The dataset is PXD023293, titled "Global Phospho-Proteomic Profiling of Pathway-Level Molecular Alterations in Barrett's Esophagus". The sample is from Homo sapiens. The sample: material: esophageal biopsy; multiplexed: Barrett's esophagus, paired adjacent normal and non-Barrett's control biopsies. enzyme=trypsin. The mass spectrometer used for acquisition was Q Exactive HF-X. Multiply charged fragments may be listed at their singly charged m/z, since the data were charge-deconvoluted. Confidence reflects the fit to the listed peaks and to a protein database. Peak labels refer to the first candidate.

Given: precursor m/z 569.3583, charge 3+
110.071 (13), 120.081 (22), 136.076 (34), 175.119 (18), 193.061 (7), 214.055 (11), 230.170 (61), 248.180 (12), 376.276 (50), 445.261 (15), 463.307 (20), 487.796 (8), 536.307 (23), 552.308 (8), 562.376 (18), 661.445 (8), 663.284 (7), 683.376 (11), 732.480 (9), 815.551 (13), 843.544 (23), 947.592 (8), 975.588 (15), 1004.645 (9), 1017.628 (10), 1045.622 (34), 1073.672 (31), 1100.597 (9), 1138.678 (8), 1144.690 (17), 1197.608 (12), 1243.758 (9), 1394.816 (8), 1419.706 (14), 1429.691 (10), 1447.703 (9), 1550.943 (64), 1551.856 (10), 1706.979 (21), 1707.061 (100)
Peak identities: 376.276 -> y1 | 463.307 -> y2 | 562.376 -> y3 | 661.445 -> y4 | 732.480 -> y5 | 843.544 -> b3 | 487.796 -> b4²⁺ | 1045.622 -> b5 | 1144.690 -> b6 | 1243.758 -> b7 | 815.551 -> a3 | 1017.628 -> a5 | 230.170 -> cleaved tag
Candidate peptides:
1) [TMT6plex]-K[TMT6plex]QQMAVVSK[TMT6plex]	very high, 99%
PTMs: a TMT 6/10/11-plex tag on the N-terminus, a TMT 6/10/11-plex tag on K1 and a TMT 6/10/11-plex tag on K9
Calculated monoisotopic mass: 1705.0529 Da
Error: +0.1 ppm
Protein's organism: Homo sapiens